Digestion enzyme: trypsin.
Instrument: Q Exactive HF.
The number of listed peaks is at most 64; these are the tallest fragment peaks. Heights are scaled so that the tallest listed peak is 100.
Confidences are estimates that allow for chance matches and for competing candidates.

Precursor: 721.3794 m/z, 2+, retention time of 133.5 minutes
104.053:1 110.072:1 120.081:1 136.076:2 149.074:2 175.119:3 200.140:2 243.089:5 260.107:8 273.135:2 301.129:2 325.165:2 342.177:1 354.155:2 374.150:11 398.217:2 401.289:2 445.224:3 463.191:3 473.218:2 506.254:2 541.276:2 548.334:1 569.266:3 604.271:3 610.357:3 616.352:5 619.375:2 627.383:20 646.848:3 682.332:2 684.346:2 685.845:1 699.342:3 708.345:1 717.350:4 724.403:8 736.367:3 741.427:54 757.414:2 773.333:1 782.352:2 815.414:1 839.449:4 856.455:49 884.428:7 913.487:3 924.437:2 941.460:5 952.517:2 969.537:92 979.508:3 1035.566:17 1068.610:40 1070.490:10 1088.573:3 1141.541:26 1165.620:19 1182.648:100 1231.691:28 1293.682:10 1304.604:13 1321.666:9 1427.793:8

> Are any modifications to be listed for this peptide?
No, there is none to report.

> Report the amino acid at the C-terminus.
Arginine, R.

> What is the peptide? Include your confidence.
MQNVLDNPELLR (99%)

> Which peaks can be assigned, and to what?
104.053: immonium M; 175.119: y1; 260.107: b2; 342.177: internal QNV; 374.150: b3; 401.289: y3; 445.224: a4; 473.218: b4; 610.357: y5-17; 627.383: y5; 646.848: y11-18(2+); 724.403: y6-17; 741.427: y6; 856.455: y7; 952.517: y8-17; 969.537: y8; 1068.610: y9; 1165.620: y10-17; 1182.648: y10; 1293.682: y11-17